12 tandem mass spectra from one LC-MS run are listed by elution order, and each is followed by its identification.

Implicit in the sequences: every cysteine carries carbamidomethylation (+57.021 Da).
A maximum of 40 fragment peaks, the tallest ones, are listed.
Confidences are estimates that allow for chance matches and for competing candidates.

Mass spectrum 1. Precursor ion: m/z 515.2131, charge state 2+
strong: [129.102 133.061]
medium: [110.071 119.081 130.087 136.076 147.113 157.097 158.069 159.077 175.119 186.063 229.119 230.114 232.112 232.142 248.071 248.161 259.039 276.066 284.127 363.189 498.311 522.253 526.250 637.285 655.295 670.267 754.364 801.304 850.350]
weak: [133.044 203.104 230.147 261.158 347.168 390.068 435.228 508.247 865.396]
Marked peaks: 147.113 y1 +K, 248.161 y2 +T, 363.189 y3 +D, 526.250 y4 +Y, 655.295 y5 +E, 754.364 y6 +V, 276.066 b2 +DC, 129.102 y1-H2O, 130.087 y1-NH3, 508.247 y4-H2O, 637.285 y5-H2O, 248.071 a2, 133.044 Imm-C(cam), 136.076 Imm-Y
Shortlist:
1) DCVEYDTK, 99%
Mods: only the fixed ones
Theoretical neutral mass: 1028.4121 Da
Explained intensity: 57%
Organism: Bombyx mori
Residues whose order the peaks leave open: D1-C2

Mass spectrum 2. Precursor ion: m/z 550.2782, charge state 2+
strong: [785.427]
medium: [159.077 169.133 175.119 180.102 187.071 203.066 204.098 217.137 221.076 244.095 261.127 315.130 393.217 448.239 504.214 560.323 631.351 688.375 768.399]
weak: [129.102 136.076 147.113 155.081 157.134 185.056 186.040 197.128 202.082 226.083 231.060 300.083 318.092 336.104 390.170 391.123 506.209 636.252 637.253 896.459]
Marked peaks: 175.119 y1 +R, 631.351 y6, 688.375 y7 +G, 785.427 y8 +P, 393.217 y8 2+, 187.071 b2 +DA, 315.130 b3 +Q, 768.399 y8-NH3, 896.459 y9-NH3, 448.239 y9-H2O 2+, 159.077 a2, 155.081 int(PG)
Shortlist:
1) DAQPGAGNTLR, 99%
Mods: none
Theoretical neutral mass: 1098.5418 Da
Explained intensity: 57%
Residues whose order the peaks leave open: D1-A2, A6-L10

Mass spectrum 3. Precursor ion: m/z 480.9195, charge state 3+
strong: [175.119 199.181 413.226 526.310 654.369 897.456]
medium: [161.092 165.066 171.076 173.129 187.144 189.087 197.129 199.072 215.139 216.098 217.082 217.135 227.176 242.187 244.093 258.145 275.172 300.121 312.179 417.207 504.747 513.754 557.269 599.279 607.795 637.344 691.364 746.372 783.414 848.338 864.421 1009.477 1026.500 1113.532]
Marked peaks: 175.119 y1 +R, 312.179 y2 +H, 413.226 y3 +T, 526.310 y4 +L, 654.369 y5 +Q, 783.414 y6 +E, 897.456 y7 +N, 1026.500 y8 +E, 513.754 y8 2+, 1113.532 y9 +S, 557.269 y9 2+, 607.795 y10 2+ +T, 227.176 b2 +IL, 637.344 y5-NH3, 1009.477 y8-NH3, 504.747 y8-H2O 2+, 599.279 y10-NH3 2+, 199.181 a2, 161.092 int(TS-CO), 171.076 int(TS-H2O), 187.144 int(LT-CO), 189.087 int(TS), 197.129 int(LT-H2O), 199.072 int(SE-H2O), 215.139 int(LT), 216.098 int(EN-CO), 217.082 int(SE), 244.093 int(EN)
Shortlist:
1) ILTSENEQLTHR, 99%
Mods: none
Theoretical neutral mass: 1439.7369 Da
Explained intensity: 83%
Residues whose order the peaks leave open: none

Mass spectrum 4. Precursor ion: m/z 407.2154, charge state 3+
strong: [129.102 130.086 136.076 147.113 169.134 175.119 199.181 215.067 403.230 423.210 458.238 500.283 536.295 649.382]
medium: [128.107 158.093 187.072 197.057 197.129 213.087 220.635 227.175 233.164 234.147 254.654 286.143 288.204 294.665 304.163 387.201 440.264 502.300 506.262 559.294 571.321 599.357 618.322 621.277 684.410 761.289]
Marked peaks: 175.119 y1 +R, 304.163 y2 +E, 403.230 y3 +V, 502.300 y4 +V, 599.357 y5 +P, 506.262 b4, 158.093 y1-NH3, 136.076 Imm-Y
Shortlist:
1) VKYDDPVVER, 99%
Mods: none
Theoretical neutral mass: 1218.6245 Da
Explained intensity: 29%
Organism: Bombyx mori
Residues whose order the peaks leave open: V1-D4

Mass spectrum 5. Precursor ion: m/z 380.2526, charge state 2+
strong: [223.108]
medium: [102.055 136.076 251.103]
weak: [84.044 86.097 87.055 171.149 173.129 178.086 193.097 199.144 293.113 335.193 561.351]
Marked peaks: 335.193 y3 +STK, 561.351 y5 +LL, 199.144 b2 +VV, 171.149 a2, 86.097 Imm-L/I
Shortlist:
1) VVLLSTK, 85%
Mods: none
Theoretical neutral mass: 758.4902 Da
Explained intensity: 6%
Residues whose order the peaks leave open: S5-K7

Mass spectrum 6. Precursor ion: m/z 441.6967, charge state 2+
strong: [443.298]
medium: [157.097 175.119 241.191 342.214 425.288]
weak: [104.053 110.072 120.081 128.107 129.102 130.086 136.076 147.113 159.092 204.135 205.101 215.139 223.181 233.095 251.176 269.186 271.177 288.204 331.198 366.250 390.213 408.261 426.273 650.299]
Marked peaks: 147.113 y1 +K, 204.135 y2 +G, 390.213 y3 +W, 650.299 y5 +ME, 233.095 b2 +TM, 129.102 y1-H2O, 130.086 y1-NH3, 205.101 a2, 104.053 Imm-M, 159.092 Imm-W
Shortlist:
1) TMMEWGK, 90%
Mods: none
Theoretical neutral mass: 881.3775 Da
Explained intensity: 11%
Organism: Bombyx mori
Residues whose order the peaks leave open: T1-M2, M3-E4

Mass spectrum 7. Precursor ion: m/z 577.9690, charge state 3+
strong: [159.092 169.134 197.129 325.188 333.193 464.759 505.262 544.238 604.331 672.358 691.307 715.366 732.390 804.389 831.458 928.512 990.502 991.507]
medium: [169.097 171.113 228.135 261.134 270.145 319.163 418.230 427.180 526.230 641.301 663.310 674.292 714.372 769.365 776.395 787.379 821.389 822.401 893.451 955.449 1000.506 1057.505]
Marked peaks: 319.163 y3 +GDK, 418.230 y4 +V, 505.262 y5 +S, 604.331 y6 +V, 732.390 y7 +Q, 831.458 y8 +V, 928.512 y9 +P, 464.759 y9 2+, 544.238 b5, 691.307 b6 +F, 804.389 b7 +I, 1000.506 b9 +PV, 715.366 y7-NH3, 526.230 b5-H2O, 663.310 a6, 776.395 a7, 169.134 int(PV-CO), 197.129 int(PV), 228.135 int(VQ), 325.188 int(PVQ)
Shortlist:
1) KENGDFIPVQVSVGDK, 99%
Mods: none
Theoretical neutral mass: 1730.8839 Da
Explained intensity: 65%
Organism: Bombyx mori
Residues whose order the peaks leave open: K1-D5, G14-K16

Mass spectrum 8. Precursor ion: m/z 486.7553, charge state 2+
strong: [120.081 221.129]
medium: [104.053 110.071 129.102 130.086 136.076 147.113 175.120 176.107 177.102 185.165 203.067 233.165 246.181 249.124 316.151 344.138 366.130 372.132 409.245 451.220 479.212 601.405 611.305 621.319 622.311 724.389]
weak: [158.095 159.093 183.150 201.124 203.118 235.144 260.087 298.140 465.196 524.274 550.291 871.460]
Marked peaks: 147.113 y1 +K, 246.181 y2 +V, 409.245 y3 +Y, 524.274 y4 +D, 611.305 y5 +S, 724.389 y6 +L, 871.460 y7 +F, 249.124 b2 +TF, 129.102 y1-H2O, 130.086 y1-NH3, 221.129 a2, 201.124 int(LS), 203.067 int(SD), 298.140 int(LSD-H2O), 316.151 int(LSD), 366.130 int(SDY), 465.196 int(SDYV), 479.212 int(LSDY), 120.081 Imm-F, 136.076 Imm-Y
Shortlist:
1) TFLSDYVK, 99%
Mods: none
Theoretical neutral mass: 971.4964 Da
Explained intensity: 70%
Organism: Bombyx mori
Residues whose order the peaks leave open: none

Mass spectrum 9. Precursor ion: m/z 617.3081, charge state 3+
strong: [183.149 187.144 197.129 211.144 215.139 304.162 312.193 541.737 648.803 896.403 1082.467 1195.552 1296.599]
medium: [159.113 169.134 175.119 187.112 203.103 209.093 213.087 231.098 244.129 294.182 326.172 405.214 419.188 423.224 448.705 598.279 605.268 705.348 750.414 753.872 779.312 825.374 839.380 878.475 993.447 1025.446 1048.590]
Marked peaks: 175.119 y1 +R, 304.162 y2 +E, 419.188 y3 +D, 605.268 y4 +W, 839.380 y6 +PH, 896.403 y7 +G, 448.705 y7 2+, 1025.446 y8 +E, 1082.467 y9 +G, 541.737 y9 2+, 1195.552 y10 +L, 598.279 y10 2+, 1296.599 y11 +T, 648.803 y11 2+, 705.348 y12 2+ +L, 753.872 y13 2+ +P, 215.139 b2 +IT, 197.129 b2-H2O, 326.172 b3-H2O, 423.224 b4-H2O, 187.144 a2, 183.149 int(PL-CO), 203.103 int(TE-CO), 211.144 int(PL), 213.087 int(TE-H2O), 231.098 int(TE), 294.182 int(PLT-H2O), 312.193 int(PLT)
Shortlist:
1) ITEPLTLGEGPHWDER, 99%
Mods: none
Theoretical neutral mass: 1848.9006 Da
Explained intensity: 88%
Organism: Bombyx mori
Residues whose order the peaks leave open: I1-T2, P11-H12

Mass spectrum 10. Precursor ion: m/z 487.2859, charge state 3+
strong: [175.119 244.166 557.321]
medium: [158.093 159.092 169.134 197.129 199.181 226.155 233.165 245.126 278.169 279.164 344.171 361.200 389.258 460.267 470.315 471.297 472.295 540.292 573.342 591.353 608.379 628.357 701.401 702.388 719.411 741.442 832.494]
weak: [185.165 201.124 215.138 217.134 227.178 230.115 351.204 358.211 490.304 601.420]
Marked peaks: 175.119 y1 +R, 361.200 y2 +W, 460.267 y3 +V, 557.321 y4 +P, 279.164 y4 2+, 628.357 y5 +A, 741.442 y6 +L, 389.258 b3 +KFI, 490.304 b4 +T, 591.353 b5 +T, 719.411 b6 +Q, 832.494 b7 +L, 158.093 y1-NH3, 344.171 y2-NH3, 540.292 y4-NH3, 472.295 b4-H2O, 573.342 b5-H2O, 701.401 b6-H2O, 702.388 b6-NH3, 351.204 b6-H2O 2+, 169.134 int(PV-CO), 197.129 int(PV), 215.138 int(IT), 230.115 int(TQ), 159.092 Imm-W
Shortlist:
1) KFITTQLAPVWR, 99%
Mods: none
Theoretical neutral mass: 1458.8347 Da
Explained intensity: 72%
Organism: Bombyx mori
Residues whose order the peaks leave open: K1-I3

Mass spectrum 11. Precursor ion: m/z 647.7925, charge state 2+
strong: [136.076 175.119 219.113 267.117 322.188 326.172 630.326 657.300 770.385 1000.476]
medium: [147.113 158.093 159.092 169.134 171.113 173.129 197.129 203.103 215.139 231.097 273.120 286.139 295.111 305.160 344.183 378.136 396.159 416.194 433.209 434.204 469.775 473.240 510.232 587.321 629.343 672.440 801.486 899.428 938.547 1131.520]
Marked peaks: 175.119 y1 +R, 510.232 y4 +GYD, 657.300 y5 +F, 770.385 y6 +L, 899.428 y7 +E, 1000.476 y8 +T, 1131.520 y9 +M, 295.111 b2 +YM, 396.159 b3 +T, 158.093 y1-NH3, 273.120 y2-NH3, 267.117 a2, 203.103 int(TE-CO), 231.097 int(TE), 326.172 int(TEL-H2O), 344.183 int(TEL), 136.076 Imm-Y
Shortlist:
1) YMTELFGYDR, 99%
Mods: none
Theoretical neutral mass: 1293.5700 Da
Explained intensity: 56%
Organism: Bombyx mori
Residues whose order the peaks leave open: G7-D9

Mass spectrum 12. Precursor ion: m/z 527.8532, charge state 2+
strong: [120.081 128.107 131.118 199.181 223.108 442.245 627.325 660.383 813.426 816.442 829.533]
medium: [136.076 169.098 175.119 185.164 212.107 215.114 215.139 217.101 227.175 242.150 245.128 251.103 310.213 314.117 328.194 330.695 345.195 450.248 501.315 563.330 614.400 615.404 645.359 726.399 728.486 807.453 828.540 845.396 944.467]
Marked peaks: 175.119 y1 +R, 501.315 y5, 614.400 y6 +I, 227.175 b2 +LL, 310.213 b3-H2O, 199.181 a2
Shortlist:
1) LLTLIVVGAR, 90%
Mods: none
Theoretical neutral mass: 1053.6910 Da
Explained intensity: 12%
Organism: Bombyx mori
Residues whose order the peaks leave open: T3-L4, V6-A9

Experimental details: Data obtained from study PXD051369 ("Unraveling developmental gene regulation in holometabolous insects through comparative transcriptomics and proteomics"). Organism of origin: Bombyx mori. Experimental condition: material: whole animal; time: egg, freshly laid (white); stage: egg. Proteins were digested with trypsin. Setup: Orbitrap Exploris 480, HCD.